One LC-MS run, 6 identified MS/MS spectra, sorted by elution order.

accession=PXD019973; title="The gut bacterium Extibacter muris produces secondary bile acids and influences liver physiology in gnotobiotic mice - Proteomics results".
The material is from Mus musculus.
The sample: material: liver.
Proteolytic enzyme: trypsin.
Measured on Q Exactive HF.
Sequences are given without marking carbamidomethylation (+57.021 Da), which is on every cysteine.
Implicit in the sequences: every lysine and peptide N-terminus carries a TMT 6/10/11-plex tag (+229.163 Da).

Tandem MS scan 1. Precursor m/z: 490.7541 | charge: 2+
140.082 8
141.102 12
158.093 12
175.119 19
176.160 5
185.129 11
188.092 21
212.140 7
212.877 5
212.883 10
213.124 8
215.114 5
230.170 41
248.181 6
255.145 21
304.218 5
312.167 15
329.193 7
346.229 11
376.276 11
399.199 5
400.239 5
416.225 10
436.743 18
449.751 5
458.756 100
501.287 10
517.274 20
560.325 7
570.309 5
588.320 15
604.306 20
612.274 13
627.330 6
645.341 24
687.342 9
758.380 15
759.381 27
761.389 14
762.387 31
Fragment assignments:
175.119,y1
329.193,y3
416.225,y4
517.274,y5
604.306,y6
158.093,y1-17
255.145,y2-17
312.167,y3-17
399.199,y4-17
400.239,b2-64
501.287,b3-64
588.320,b4-64
645.341,b5-64
458.756,prec-64^2
230.170,tag ion
Peptide matches:
#1 M(+15.99)STSGPR | high
Cleavages seen: 5 of 6; Neutral mass: 979.494 Da

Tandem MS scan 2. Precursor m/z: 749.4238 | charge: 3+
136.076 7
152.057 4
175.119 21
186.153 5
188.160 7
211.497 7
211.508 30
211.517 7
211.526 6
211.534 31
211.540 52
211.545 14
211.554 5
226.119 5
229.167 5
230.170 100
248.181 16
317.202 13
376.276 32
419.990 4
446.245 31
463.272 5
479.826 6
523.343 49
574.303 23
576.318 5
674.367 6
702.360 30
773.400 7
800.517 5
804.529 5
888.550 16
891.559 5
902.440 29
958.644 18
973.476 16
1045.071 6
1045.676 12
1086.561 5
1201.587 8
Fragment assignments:
376.276,y1
958.644,y4
479.826,y4^2
1045.676,y5
523.343,y5^2
317.202,b1
446.245,b2
574.303,b3
702.360,b4
773.400,b5
902.440,b6
973.476,b7
1086.561,b8
1201.587,b9
674.367,a4
226.119,internal-PQ
230.170,tag ion
Peptide matches:
#1 SEQQAEALDSPQKK | high
Cleavages seen: 11 of 13; Neutral mass: 2245.250 Da

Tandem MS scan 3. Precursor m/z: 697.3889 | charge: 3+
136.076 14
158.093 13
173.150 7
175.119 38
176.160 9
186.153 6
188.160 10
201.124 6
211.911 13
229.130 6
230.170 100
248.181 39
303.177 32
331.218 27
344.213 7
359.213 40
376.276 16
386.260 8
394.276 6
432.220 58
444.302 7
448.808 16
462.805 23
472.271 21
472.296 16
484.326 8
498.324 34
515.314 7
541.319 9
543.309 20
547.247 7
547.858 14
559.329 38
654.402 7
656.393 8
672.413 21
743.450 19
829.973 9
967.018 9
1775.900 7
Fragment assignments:
175.119,y1
303.177,y3
432.220,y4
547.247,y5
359.213,b1
472.296,b2
559.329,b3
672.413,b4
743.450,b5
829.973,b11^2
158.093,y1-17
229.130,y2-17
541.319,b3-18
654.402,b4-18
331.218,a1
444.302,a2
201.124,internal-LS
230.170,tag ion
Peptide matches:
#1 ELSLASNELKDEGAR | high
Cleavages seen: 9 of 14; Neutral mass: 2089.145 Da

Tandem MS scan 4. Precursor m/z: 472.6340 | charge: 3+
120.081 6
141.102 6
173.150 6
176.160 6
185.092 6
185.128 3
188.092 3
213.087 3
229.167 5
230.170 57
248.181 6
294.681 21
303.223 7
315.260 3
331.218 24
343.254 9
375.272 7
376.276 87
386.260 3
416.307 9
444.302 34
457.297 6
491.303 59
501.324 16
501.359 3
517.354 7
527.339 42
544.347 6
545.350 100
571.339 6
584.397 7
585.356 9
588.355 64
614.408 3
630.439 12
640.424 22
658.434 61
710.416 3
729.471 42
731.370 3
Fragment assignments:
376.276,y1
491.303,y2
588.355,y3
294.681,y3^2
331.218,b1
444.302,b2
545.350,b3
658.434,b4
729.471,b5
527.339,b3-18
640.424,b4-18
303.223,a1
416.307,a2
517.354,a3
630.439,a4
185.092,internal-PD-28
185.128,internal-IA
213.087,internal-PD
230.170,tag ion
Peptide matches:
#1 TITIAVPDK | high
Cleavages seen: 8 of 8; Neutral mass: 1414.880 Da

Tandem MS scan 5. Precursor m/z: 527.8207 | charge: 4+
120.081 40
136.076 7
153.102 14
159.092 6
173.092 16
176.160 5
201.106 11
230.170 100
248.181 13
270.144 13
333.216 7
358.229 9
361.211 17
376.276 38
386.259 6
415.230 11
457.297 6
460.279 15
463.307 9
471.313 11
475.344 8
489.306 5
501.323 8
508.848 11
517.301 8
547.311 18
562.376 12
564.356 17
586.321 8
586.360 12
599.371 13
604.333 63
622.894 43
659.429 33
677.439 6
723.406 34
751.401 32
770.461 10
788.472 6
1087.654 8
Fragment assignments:
376.276,y1
475.344,y2
562.376,y3
659.429,y4
508.848,y5^2
622.894,y7^2
361.211,b1
460.279,b2
547.311,b3
604.333,b4
751.401,b5
586.321,b4-18
333.216,a1
723.406,a5
489.306,internal-MK
586.360,internal-PMK
120.081,Imm-F
230.170,tag ion
Peptide matches:
#1 MVSGFIPMKPSVK | high
Cleavages seen: 11 of 12; Neutral mass: 2107.254 Da

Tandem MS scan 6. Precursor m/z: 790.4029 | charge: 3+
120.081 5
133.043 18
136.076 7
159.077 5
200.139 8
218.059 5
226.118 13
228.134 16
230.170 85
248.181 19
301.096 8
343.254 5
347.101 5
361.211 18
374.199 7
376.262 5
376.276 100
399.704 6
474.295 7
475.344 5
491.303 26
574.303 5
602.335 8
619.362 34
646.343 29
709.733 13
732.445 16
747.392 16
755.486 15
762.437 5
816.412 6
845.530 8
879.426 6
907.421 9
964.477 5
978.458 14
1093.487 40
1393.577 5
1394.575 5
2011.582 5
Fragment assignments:
376.276,y1
491.303,y2
619.362,y3
732.445,y4
845.530,y5
361.211,b1
474.295,b2
646.343,b4
747.392,b5
907.421,b6
978.458,b7
1093.487,b8
602.335,y3-17
1393.577,b11-18
879.426,a6
159.077,internal-GT
218.059,internal-CG
347.101,internal-CAD
133.043,Imm-C(cam)
230.170,tag ion
1394.575,b11-18 iso1
Peptide matches:
#1 MLGDTCADCGTILLQDK | high
Cleavages seen: 12 of 16; Neutral mass: 2368.187 Da